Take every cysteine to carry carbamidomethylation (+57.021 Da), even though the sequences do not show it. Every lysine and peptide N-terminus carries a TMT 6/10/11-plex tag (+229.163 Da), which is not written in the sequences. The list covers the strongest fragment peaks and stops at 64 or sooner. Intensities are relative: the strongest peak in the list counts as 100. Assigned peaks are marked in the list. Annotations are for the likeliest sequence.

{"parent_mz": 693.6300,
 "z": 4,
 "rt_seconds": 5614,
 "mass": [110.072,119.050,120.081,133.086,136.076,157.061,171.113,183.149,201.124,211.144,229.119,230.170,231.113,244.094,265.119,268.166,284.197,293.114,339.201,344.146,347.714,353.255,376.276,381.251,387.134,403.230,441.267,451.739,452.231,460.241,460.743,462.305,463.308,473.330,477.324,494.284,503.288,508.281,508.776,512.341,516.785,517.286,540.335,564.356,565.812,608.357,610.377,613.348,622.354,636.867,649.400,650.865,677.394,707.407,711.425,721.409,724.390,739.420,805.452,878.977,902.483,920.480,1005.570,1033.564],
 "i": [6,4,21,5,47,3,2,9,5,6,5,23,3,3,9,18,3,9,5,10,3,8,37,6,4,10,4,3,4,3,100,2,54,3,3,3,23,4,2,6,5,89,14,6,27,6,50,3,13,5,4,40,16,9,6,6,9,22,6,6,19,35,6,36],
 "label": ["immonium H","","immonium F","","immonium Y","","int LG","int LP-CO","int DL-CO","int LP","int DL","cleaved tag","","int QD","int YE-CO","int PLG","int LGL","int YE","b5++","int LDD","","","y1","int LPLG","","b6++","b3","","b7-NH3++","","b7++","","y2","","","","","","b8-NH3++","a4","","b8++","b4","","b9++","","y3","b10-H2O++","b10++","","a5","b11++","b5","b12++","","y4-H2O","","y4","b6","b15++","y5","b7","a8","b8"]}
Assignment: PGGVHQDLPLGLLDDIYEFSK
Probability: 99%
Molecular formula: C122[13C]8H201N27[15N]2O37
Theoretical neutral mass: 2770.4947 Da
Precursor error: -1.4 ppm
From protein: NADH dehydrogenase [ubiquinone] iron-sulfur protein 2, mitochondrial (Ndufs2, Q91WD5)
Protein positions: 229-249
Protein's organism: Mus musculus
Residues the ladder does not order: P1-G3, L13-D15

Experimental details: Sample organism: Mus musculus. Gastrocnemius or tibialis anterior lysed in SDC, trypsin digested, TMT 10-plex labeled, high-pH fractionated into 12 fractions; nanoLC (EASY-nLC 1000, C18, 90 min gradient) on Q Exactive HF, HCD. Experimental condition: material: skeletal muscle. Proteolysis was carried out with trypsin. The measurements were made on Q Exactive HF.